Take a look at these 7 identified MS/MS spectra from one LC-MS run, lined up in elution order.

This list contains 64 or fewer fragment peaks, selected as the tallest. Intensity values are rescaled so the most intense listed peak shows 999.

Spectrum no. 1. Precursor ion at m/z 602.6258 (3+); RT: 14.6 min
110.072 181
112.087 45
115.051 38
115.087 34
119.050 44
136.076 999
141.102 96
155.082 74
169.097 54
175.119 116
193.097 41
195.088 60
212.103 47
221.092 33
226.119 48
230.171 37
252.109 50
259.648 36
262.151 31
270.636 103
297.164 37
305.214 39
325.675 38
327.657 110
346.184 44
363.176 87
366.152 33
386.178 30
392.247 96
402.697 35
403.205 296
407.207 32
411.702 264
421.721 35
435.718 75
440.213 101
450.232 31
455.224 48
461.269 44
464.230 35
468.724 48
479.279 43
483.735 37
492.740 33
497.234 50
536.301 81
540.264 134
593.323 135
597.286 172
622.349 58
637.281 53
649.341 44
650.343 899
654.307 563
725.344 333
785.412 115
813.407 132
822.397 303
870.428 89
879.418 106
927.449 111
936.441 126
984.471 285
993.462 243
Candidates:
  (+304.21)-SSGGGYGGGPAGGHGGNR | almost certain
Backbone bonds with an ion: 16 of 17
Explained peaks:
110.072 181 immonium H
112.087 45 immonium R-NH3
115.051 38 internal GG
115.087 34 unknown
119.050 44 unknown
136.076 999 immonium Y
141.102 96 internal PA-CO
155.082 74 internal GP
169.097 54 internal PA
175.119 116 y_1
193.097 41 internal GY-CO
195.088 60 internal GH
212.103 47 internal GGP
221.092 33 internal GY
226.119 48 internal GPA
230.171 37 unknown
252.109 50 internal GGH
259.648 36 unknown
262.151 31 unknown
270.636 103 y_5^2+
297.164 37 unknown
305.214 39 cleaved tag
325.675 38 unknown
327.657 110 y_7^2+
346.184 44 y_3
363.176 87 y_8^2+
366.152 33 internal HGGN
386.178 30 y_4-NH3
392.247 96 b_1
402.697 35 unknown
403.205 296 y_4
407.207 32 unknown
411.702 264 y_9^2+
421.721 35 unknown
435.718 75 unknown
440.213 101 y_10^2+
450.232 31 unknown
455.224 48 unknown
461.269 44 b_2-H2O
464.230 35 unknown
468.724 48 y_11^2+
479.279 43 b_2
483.735 37 unknown
492.740 33 unknown
497.234 50 y_12^2+
536.301 81 b_3
540.264 134 y_5
593.323 135 b_4
597.286 172 y_6
622.349 58 a_5
637.281 53 y_7-NH3
649.341 44 unknown
650.343 899 b_5
654.307 563 y_7
725.344 333 y_8
785.412 115 a_6
813.407 132 b_6
822.397 303 y_9
870.428 89 b_7
879.418 106 y_10
927.449 111 b_8
936.441 126 y_11
984.471 285 b_9
993.462 243 y_12

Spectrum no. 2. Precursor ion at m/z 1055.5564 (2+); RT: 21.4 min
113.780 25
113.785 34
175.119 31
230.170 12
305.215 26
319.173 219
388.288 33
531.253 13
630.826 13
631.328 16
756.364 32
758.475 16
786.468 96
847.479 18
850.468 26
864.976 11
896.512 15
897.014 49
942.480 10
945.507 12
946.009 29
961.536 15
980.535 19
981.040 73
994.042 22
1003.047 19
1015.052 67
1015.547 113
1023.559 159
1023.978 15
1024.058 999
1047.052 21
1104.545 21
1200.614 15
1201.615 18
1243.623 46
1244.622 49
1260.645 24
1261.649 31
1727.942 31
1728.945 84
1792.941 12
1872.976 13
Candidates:
  (+42.01)-M(+15.99)EVK(+304.21)PPPGRPQPDSGR | highly likely
Backbone bonds with an ion: 6 of 15
Explained peaks:
113.780 25 unknown
113.785 34 unknown
175.119 31 y_1
230.170 12 unknown
305.215 26 cleaved tag
319.173 219 y_3
388.288 33 unknown
531.253 13 y_5
630.826 13 y_12^2+
631.328 16 y_12^2+ isotope
756.364 32 y_7
758.475 16 unknown
786.468 96 b_4-CH4SO
847.479 18 unknown
850.468 26 b_4
864.976 11 unknown
896.512 15 y_14^2+
897.014 49 unknown
942.480 10 unknown
945.507 12 unknown
946.009 29 unknown
961.536 15 unknown
980.535 19 unknown
981.040 73 unknown
994.042 22 unknown
1003.047 19 unknown
1015.052 67 unknown
1015.547 113 unknown
1023.559 159 parent-CH4SO^2+
1023.978 15 unknown
1024.058 999 unknown
1047.052 21 parent-NH3^2+
1104.545 21 unknown
1200.614 15 unknown
1201.615 18 unknown
1243.623 46 y_12-NH3
1244.622 49 y_12-NH3 isotope
1260.645 24 y_12
1261.649 31 y_12 isotope
1727.942 31 b_13-CH4SO
1728.945 84 unknown
1792.941 12 unknown
1872.976 13 unknown

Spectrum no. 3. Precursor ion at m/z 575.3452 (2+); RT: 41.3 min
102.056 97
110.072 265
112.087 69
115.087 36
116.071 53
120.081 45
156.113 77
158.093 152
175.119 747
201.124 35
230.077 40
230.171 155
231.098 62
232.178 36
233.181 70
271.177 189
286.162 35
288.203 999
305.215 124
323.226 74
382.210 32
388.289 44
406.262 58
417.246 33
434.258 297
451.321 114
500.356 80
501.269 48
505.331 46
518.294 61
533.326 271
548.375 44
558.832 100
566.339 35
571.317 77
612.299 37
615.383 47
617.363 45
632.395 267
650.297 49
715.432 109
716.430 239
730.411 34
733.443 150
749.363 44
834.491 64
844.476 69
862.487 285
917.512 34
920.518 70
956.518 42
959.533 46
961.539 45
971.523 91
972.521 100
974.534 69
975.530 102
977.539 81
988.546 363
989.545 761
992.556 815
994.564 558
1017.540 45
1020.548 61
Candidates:
  (+304.21)-EVVTEIR | almost certain
Backbone bonds with an ion: 6 of 6
Explained peaks:
102.056 97 immonium E
110.072 265 unknown
112.087 69 immonium R-NH3
115.087 36 unknown
116.071 53 unknown
120.081 45 unknown
156.113 77 unknown
158.093 152 y_1-NH3
175.119 747 y_1
201.124 35 internal VT
230.077 40 unknown
230.171 155 unknown
231.098 62 internal TE
232.178 36 unknown
233.181 70 unknown
271.177 189 y_2-NH3
286.162 35 unknown
288.203 999 y_2
305.215 124 cleaved tag
323.226 74 unknown
382.210 32 unknown
388.289 44 unknown
406.262 58 a_1
417.246 33 y_3
434.258 297 b_1
451.321 114 unknown
500.356 80 unknown
501.269 48 y_4-NH3
505.331 46 a_2
518.294 61 y_4
533.326 271 b_2
548.375 44 unknown
558.832 100 unknown
566.339 35 parent-H2O^2+
571.317 77 unknown
612.299 37 unknown
615.383 47 unknown
617.363 45 y_5
632.395 267 b_3
650.297 49 unknown
715.432 109 b_4-H2O
716.430 239 y_6
730.411 34 unknown
733.443 150 b_4
749.363 44 unknown
834.491 64 a_5
844.476 69 b_5-H2O
862.487 285 b_5
917.512 34 unknown
920.518 70 unknown
956.518 42 unknown
959.533 46 unknown
961.539 45 unknown
971.523 91 unknown
972.521 100 unknown
974.534 69 unknown
975.530 102 unknown
977.539 81 unknown
988.546 363 unknown
989.545 761 unknown
992.556 815 unknown
994.564 558 unknown
1017.540 45 unknown
1020.548 61 unknown

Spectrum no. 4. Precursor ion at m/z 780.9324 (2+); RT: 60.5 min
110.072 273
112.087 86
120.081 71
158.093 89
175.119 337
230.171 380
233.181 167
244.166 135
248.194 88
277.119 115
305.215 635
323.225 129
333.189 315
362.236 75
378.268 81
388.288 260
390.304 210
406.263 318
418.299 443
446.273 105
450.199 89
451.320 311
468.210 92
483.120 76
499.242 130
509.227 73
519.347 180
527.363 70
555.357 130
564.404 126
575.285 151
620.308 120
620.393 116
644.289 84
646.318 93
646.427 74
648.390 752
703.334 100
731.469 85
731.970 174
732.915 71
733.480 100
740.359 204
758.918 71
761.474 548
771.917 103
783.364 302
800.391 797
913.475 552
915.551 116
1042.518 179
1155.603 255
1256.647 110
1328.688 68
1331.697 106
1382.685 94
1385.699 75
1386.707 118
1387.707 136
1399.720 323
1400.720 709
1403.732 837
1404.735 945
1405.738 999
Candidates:
  (+304.21)-TLELPGPSETGR | almost certain
Backbone bonds with an ion: 8 of 11
Explained peaks:
110.072 273 unknown
112.087 86 immonium R-NH3
120.081 71 unknown
158.093 89 y_1-NH3
175.119 337 y_1
230.171 380 unknown
233.181 167 unknown
244.166 135 unknown
248.194 88 unknown
277.119 115 unknown
305.215 635 cleaved tag
323.225 129 unknown
333.189 315 y_3
362.236 75 unknown
378.268 81 a_1
388.288 260 unknown
390.304 210 unknown
406.263 318 b_1
418.299 443 unknown
446.273 105 unknown
450.199 89 unknown
451.320 311 unknown
468.210 92 internal PGPSE
483.120 76 unknown
499.242 130 unknown
509.227 73 unknown
519.347 180 b_2
527.363 70 unknown
555.357 130 unknown
564.404 126 unknown
575.285 151 unknown
620.308 120 unknown
620.393 116 a_3
644.289 84 unknown
646.318 93 y_6
646.427 74 unknown
648.390 752 b_3
703.334 100 y_7
731.469 85 unknown
731.970 174 unknown
732.915 71 unknown
733.480 100 a_4
740.359 204 unknown
758.918 71 unknown
761.474 548 b_4
771.917 103 unknown
783.364 302 y_8-NH3
800.391 797 y_8
913.475 552 y_9
915.551 116 b_6
1042.518 179 y_10
1155.603 255 y_11
1256.647 110 unknown
1328.688 68 unknown
1331.697 106 unknown
1382.685 94 unknown
1385.699 75 unknown
1386.707 118 unknown
1387.707 136 unknown
1399.720 323 unknown
1400.720 709 unknown
1403.732 837 unknown
1404.735 945 unknown
1405.738 999 unknown

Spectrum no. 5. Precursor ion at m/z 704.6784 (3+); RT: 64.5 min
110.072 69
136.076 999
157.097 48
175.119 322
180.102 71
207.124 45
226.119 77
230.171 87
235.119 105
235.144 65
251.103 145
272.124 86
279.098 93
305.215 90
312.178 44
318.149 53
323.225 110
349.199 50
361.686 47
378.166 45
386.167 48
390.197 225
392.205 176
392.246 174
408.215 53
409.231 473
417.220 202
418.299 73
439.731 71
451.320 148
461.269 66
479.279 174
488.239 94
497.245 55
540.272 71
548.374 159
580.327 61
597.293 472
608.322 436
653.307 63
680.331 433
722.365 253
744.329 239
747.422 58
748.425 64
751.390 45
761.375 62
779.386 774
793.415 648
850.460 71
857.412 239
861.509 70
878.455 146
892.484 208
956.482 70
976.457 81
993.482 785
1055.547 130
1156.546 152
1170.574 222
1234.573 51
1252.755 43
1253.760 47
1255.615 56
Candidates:
  (+304.21)-SSENGVDYVIM(+15.99)GMPHR | almost certain
Backbone bonds with an ion: 15 of 15
Explained peaks:
110.072 69 immonium H
136.076 999 immonium Y
157.097 48 internal GV
175.119 322 y_1
180.102 71 unknown
207.124 45 internal PH-CO
226.119 77 unknown
230.171 87 unknown
235.119 105 internal PH
235.144 65 unknown
251.103 145 internal DY-CO
272.124 86 internal GVD
279.098 93 internal DY
305.215 90 cleaved tag
312.178 44 y_2
318.149 53 internal IM(+15.99)G
323.225 110 unknown
349.199 50 unknown
361.686 47 unknown
378.166 45 internal VDY
386.167 48 internal NGVD
390.197 225 unknown
392.205 176 y_3-NH3
392.246 174 b_1
408.215 53 unknown
409.231 473 y_3
417.220 202 internal VIM(+15.99)G
418.299 73 unknown
439.731 71 unknown
451.320 148 unknown
461.269 66 b_2-H2O
479.279 174 b_2
488.239 94 unknown
497.245 55 unknown
540.272 71 y_4
548.374 159 unknown
580.327 61 a_3
597.293 472 y_5
608.322 436 b_3
653.307 63 unknown
680.331 433 y_6-CH4SO
722.365 253 b_4
744.329 239 y_6
747.422 58 unknown
748.425 64 unknown
751.390 45 a_5
761.375 62 b_5-H2O
779.386 774 b_5
793.415 648 y_7-CH4SO
850.460 71 a_6
857.412 239 y_7
861.509 70 unknown
878.455 146 b_6
892.484 208 y_8-CH4SO
956.482 70 y_8
976.457 81 b_7-NH3
993.482 785 b_7
1055.547 130 y_9-CH4SO
1156.546 152 b_8
1170.574 222 y_10-CH4SO
1234.573 51 y_10
1252.755 43 unknown
1253.760 47 unknown
1255.615 56 b_9

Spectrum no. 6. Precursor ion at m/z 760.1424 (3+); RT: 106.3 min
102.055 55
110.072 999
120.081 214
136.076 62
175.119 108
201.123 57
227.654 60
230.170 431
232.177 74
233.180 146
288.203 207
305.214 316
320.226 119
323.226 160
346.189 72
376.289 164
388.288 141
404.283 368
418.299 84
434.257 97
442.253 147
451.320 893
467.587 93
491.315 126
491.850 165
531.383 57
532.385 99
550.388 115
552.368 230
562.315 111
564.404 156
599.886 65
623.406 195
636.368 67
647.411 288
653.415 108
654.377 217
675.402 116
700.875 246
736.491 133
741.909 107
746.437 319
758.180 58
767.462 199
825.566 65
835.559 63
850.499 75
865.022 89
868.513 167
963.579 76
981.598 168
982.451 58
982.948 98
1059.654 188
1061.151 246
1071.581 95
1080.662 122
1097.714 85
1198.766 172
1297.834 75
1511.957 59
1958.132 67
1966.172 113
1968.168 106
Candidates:
  (+304.21)-VSYLTLVTDK(+304.21)VK(+304.21) | highly likely
Backbone bonds with an ion: 11 of 11
Explained peaks:
102.055 55 unknown
110.072 999 unknown
120.081 214 unknown
136.076 62 immonium Y
175.119 108 unknown
201.123 57 unknown
227.654 60 unknown
230.170 431 unknown
232.177 74 unknown
233.180 146 unknown
288.203 207 unknown
305.214 316 cleaved tag
320.226 119 unknown
323.226 160 unknown
346.189 72 unknown
376.289 164 a_1
388.288 141 unknown
404.283 368 b_1
418.299 84 unknown
434.257 97 unknown
442.253 147 unknown
451.320 893 y_1
467.587 93 unknown
491.315 126 b_2
491.850 165 y_3^2+
531.383 57 unknown
532.385 99 unknown
550.388 115 y_2
552.368 230 unknown
562.315 111 unknown
564.404 156 unknown
599.886 65 y_5^2+
623.406 195 unknown
636.368 67 b_3-H2O
647.411 288 unknown
653.415 108 unknown
654.377 217 b_3
675.402 116 unknown
700.875 246 unknown
736.491 133 unknown
741.909 107 unknown
746.437 319 unknown
758.180 58 unknown
767.462 199 b_4
825.566 65 unknown
835.559 63 unknown
850.499 75 b_5-H2O
865.022 89 b_10^2+
868.513 167 b_5
963.579 76 b_6-H2O
981.598 168 b_6
982.451 58 unknown
982.948 98 unknown
1059.654 188 unknown
1061.151 246 unknown
1071.581 95 unknown
1080.662 122 b_7
1097.714 85 y_4
1198.766 172 y_5
1297.834 75 y_6
1511.957 59 y_8
1958.132 67 unknown
1966.172 113 unknown
1968.168 106 unknown

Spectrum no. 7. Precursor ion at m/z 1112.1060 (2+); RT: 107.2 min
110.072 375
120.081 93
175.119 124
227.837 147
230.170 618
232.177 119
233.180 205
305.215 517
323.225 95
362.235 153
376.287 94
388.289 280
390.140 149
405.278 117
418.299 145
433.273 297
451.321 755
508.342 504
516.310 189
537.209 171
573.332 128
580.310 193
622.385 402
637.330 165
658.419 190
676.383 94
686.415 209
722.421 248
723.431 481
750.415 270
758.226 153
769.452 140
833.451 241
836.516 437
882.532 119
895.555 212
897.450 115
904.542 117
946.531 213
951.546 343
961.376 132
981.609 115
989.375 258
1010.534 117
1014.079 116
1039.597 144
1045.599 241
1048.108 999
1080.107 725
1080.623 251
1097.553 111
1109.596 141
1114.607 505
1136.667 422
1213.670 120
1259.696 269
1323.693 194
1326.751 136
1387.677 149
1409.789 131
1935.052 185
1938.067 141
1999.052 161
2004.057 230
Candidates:
  (+304.21)-GAM(+15.99)GIM(+15.99)LVYDITNGK(+304.21) | almost certain
Backbone bonds with an ion: 14 of 14
Explained peaks:
110.072 375 unknown
120.081 93 unknown
175.119 124 unknown
227.837 147 unknown
230.170 618 unknown
232.177 119 unknown
233.180 205 unknown
305.215 517 cleaved tag
323.225 95 unknown
362.235 153 b_1
376.287 94 unknown
388.289 280 unknown
390.140 149 unknown
405.278 117 a_2
418.299 145 unknown
433.273 297 b_2
451.321 755 y_1
508.342 504 y_2
516.310 189 b_3-CH4SO
537.209 171 unknown
573.332 128 b_4-CH4SO
580.310 193 b_3
622.385 402 y_3
637.330 165 b_4
658.419 190 unknown
676.383 94 unknown
686.415 209 b_5-CH4SO
722.421 248 a_5
723.431 481 y_4
750.415 270 b_5
758.226 153 unknown
769.452 140 unknown
833.451 241 b_6-CH4SO
836.516 437 y_5
882.532 119 unknown
895.555 212 unknown
897.450 115 b_6
904.542 117 unknown
946.531 213 b_7-CH4SO
951.546 343 y_6
961.376 132 unknown
981.609 115 unknown
989.375 258 unknown
1010.534 117 b_7
1014.079 116 unknown
1039.597 144 unknown
1045.599 241 b_8-CH4SO
1048.108 999 unknown
1080.107 725 parent-CH4SO^2+
1080.623 251 unknown
1097.553 111 unknown
1109.596 141 b_8
1114.607 505 y_7
1136.667 422 unknown
1213.670 120 y_8
1259.696 269 unknown
1323.693 194 b_10-CH4SO
1326.751 136 y_9
1387.677 149 unknown
1409.789 131 y_10-CH4SO
1935.052 185 unknown
1938.067 141 unknown
1999.052 161 unknown
2004.057 230 unknown

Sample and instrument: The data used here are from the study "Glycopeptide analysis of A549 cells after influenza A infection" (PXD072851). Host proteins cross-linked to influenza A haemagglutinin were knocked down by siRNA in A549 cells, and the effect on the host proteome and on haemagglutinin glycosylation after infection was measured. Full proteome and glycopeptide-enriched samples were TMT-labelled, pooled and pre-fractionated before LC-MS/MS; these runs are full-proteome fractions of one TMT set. Recorded for this sample: organism: Homo sapiens; influenza A virus; strain: A549; material: cells; fraction: F13. The peptides come from proteins digested with trypsin. Ions fragmented via HCD.